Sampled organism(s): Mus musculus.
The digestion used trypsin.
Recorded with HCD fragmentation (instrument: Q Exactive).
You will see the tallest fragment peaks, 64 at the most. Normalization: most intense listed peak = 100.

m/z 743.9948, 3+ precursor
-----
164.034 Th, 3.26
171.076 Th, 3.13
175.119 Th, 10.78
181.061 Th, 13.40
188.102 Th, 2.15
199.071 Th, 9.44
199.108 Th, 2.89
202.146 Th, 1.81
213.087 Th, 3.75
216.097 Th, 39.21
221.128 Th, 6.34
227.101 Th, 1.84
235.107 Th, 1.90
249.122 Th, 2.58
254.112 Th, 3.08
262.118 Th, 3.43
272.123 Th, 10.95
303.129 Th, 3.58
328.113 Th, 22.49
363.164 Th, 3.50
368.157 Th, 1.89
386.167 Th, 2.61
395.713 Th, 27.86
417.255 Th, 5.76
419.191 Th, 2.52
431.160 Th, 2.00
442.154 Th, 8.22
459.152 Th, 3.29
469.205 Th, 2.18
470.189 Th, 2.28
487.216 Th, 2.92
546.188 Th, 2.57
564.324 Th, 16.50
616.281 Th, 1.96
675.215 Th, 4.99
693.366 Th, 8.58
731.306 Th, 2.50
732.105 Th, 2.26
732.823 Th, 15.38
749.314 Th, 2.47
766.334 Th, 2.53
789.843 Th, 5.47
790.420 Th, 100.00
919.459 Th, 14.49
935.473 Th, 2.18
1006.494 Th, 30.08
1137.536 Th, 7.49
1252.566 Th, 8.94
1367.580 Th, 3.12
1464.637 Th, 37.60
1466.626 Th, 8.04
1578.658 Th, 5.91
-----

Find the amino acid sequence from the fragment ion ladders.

Since the precursor at m/z 743.9948 has charge 3+, its neutral mass is 2228.963 Da.

Take water plus a proton (19.018) as the start and read the y series from the C-terminus:
y1 175.119: +156.101 = R
y? 417.255: +242.136 = a gap (could be E + L/I, or K + N, in either order)
y? 564.324: +147.069 = F
y? 693.366: +129.042 = E
y? 790.420: +97.054 = P
y? 919.459: +129.039 = E
y? 1006.494: +87.035 = S
y? 1137.536: +131.042 = M
y? 1252.566: +115.030 = D
y? 1367.580: +115.014 = D
y? 1464.637: +97.057 = P
Whole peptide (MH+) minus the last y ion: 765.33 = a gap, left open

Starting from a proton (1.007), the b series reads from the N-terminus:
b2 216.097: +215.090 = a gap (could be N + T, or Q + S, in either order)
b3 303.129: +87.032 = S
b? 766.334: +463.205 = a gap, left open

The steps fix [gap 215.090]S[gap 463.205]PDDMSEPEF[gap 242.136]R, where a mass stands for residues that they leave open.

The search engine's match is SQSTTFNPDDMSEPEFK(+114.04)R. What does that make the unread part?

215.090 Da is SQ, whose residues add up to 215.091.
463.205 Da is TTFN, whose residues add up to 463.207.
242.136 Da is K(+114.04), whose residues add up to 242.138.
Calculated mass 2228.964 Da; observed 2228.963 Da.

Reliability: firm, 99%
Peak assignments:
ion	m/z
y5	790.42
b2	216.10
y11	1464.64
y7	1006.49
y5++	395.71
int(PDD)	328.11
y3	564.32
y11++	732.82
y6	919.46
y1	175.12
b2-NH3	199.07
y9	1252.57
y4	693.37
int(NPDD)	442.15
y8	1137.54
int(TF-CO)	221.13
y2	417.26
y12++	789.84
int(PD)	213.09
b3	303.13
int(TFN)	363.16
int(FN)	262.12
int(PDDM)	459.15
y10	1367.58
b5-H2O	487.22
int(EP-CO)	199.11
b4-H2O	386.17
int(TF)	249.12
int(PDDMS)	546.19
b7	766.33
b7-NH3	749.31
a2	188.10
int(EP)	227.10